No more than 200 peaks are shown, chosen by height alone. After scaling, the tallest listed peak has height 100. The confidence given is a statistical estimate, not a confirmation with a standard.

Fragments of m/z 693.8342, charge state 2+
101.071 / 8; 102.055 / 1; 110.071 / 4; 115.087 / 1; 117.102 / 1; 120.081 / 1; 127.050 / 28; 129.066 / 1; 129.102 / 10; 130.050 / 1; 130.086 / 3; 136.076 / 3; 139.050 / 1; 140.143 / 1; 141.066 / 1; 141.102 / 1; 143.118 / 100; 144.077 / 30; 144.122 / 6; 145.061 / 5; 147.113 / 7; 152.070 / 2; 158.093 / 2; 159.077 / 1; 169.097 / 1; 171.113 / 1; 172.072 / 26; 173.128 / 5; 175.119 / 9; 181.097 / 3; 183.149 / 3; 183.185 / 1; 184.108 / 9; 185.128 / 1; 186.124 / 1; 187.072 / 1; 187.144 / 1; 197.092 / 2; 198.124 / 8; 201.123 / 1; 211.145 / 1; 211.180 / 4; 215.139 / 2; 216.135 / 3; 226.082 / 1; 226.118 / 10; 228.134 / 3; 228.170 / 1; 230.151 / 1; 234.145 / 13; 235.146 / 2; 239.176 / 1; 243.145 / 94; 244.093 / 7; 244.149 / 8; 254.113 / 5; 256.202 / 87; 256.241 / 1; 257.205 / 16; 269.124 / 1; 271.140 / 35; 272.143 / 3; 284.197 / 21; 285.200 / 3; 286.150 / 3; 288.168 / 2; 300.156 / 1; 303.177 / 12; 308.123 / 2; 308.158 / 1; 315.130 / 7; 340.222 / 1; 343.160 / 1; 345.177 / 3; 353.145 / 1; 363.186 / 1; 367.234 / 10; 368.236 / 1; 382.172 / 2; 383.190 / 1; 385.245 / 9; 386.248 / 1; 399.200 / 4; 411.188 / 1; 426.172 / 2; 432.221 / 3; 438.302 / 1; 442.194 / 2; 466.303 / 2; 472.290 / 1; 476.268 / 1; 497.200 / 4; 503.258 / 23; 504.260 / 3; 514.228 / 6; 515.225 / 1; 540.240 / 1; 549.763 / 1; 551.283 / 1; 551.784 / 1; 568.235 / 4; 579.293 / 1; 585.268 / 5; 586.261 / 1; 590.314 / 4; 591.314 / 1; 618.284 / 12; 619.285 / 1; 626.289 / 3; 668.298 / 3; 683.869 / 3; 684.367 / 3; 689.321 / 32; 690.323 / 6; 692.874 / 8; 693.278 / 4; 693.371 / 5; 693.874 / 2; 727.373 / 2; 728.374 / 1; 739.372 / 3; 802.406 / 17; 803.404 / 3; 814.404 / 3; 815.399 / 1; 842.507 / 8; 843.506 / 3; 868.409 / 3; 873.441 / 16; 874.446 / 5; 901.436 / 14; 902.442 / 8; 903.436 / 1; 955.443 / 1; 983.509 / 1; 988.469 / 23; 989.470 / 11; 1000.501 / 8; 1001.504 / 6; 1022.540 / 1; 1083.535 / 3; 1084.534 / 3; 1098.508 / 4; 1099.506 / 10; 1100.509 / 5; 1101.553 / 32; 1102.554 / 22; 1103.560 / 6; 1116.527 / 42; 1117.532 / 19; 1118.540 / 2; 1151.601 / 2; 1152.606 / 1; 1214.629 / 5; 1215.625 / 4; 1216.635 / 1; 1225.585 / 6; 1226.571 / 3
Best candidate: [Carbamidomethyl]-NVQDAIADAEQR
Reliability: about even
Assigned peaks: y1 +R = 175.119 | y2 +Q = 303.177 | y3 +E = 432.221 | y4 +A = 503.258 | y5 +D = 618.284 | y6 +A = 689.321 | y7 +I = 802.406 | y8 +A = 873.441 | y9 +D = 988.469 | y10 +Q = 1116.527 | b1 +[Carbamidomethyl]-N = 172.072 | b2 +V = 271.140 | b3 +Q = 399.200 | b4 +D = 514.228 | b5 +A = 585.268 | b9 = 955.443 | y1-17 = 158.093 | y2-17 = 286.150 | y10-18 = 1098.508 | y10-17 = 1099.506 | y10-18(2+) = 549.763 | b2-17 = 254.113 | b3-17 = 382.172 | b4-17 = 497.200 | b5-17 = 568.235 | a1 = 144.077 | a2 = 243.145 | internal DA-28 = 159.077 | internal AI = 185.128 | internal DA = 187.072 | internal VQ = 228.134 | internal QD = 244.093 | internal DAI = 300.156 | internal QDA = 315.130 | internal VQD = 343.160 | imm(Q) = 101.071 | imm(E) = 102.055 | a2 M+1 = 244.149 | b2 M+1 = 272.143 | y4 M+1 = 504.260 | y5 M+1 = 619.285 | y6 M+1 = 690.323 | y7 M+1 = 803.404 | y8 M+1 = 874.446 | y9 M+1 = 989.470 | y10-17 M+1 = 1100.509 | y10 M+1 = 1117.532 | y10 M+2 = 1118.540

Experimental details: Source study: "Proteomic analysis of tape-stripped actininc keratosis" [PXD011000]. The sample was sourced from Homo sapiens. Conditions of this sample: material: skin stratum corneum (tape strip); clinical group: normal skin. enzyme=trypsin. Mass spectrometer: Q Exactive. Fragmentation method: HCD.